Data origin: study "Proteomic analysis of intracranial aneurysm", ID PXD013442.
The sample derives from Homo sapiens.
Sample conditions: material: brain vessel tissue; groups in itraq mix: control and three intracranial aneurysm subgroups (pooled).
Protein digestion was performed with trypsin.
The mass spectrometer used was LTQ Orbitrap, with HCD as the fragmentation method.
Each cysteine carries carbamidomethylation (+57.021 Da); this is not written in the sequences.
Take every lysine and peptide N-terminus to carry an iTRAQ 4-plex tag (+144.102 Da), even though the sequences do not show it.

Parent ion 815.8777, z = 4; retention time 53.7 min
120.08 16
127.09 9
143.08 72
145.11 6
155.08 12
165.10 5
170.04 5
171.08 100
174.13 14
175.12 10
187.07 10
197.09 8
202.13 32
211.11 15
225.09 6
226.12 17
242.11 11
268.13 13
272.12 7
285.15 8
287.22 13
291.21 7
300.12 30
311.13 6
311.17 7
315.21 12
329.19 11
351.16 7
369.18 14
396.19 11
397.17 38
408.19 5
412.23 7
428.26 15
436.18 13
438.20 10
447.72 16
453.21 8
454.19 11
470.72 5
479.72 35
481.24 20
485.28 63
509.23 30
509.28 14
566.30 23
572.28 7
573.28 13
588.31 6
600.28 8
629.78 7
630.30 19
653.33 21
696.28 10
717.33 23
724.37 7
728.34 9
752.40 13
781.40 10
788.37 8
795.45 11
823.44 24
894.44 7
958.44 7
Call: GLP(ox)GPP(ox)GAP(ox)GPQGFQGPP(ox)GEP(ox)GEP(ox)GASGPM(ox)GPR - 30%
Neutral mass: 3259.482 Da
What each peak is: 175.12 = y1+, 329.19 = y3+, 165.10 = y3++, 573.28 = y5+, 630.30 = y6+, 717.33 = y7+, 788.37 = y8+, 958.44 = y10+, 479.72 = y10++, 202.13 = b1+, 315.21 = b2+, 428.26 = b3+, 485.28 = b4+, 752.40 = b7+, 823.44 = b8+, 412.23 = y4-CH4SO+, 509.28 = y5-CH4SO+, 566.30 = y6-CH4SO+, 653.33 = y7-CH4SO+, 724.37 = y8-CH4SO+, 781.40 = y9-CH4SO+, 894.44 = y10-CH4SO+, 447.72 = y10-CH4SO++, 470.72 = y10-H2O++, 174.13 = a1+, 287.22 = a2+, 795.45 = a8+, 242.11 = int P(ox)GA, 268.13 = int P(ox)GP, 300.12 = int P(ox)GE, 396.19 = int P(ox)GPQ, 397.17 = int PP(ox)GE, 438.20 = int P(ox)GPP(ox)G, 453.21 = int P(ox)GPQG, 509.23 = int P(ox)GPP(ox)GA, 600.28 = int P(ox)GPQGF, 120.08 = imm(F), 145.11 = whole tag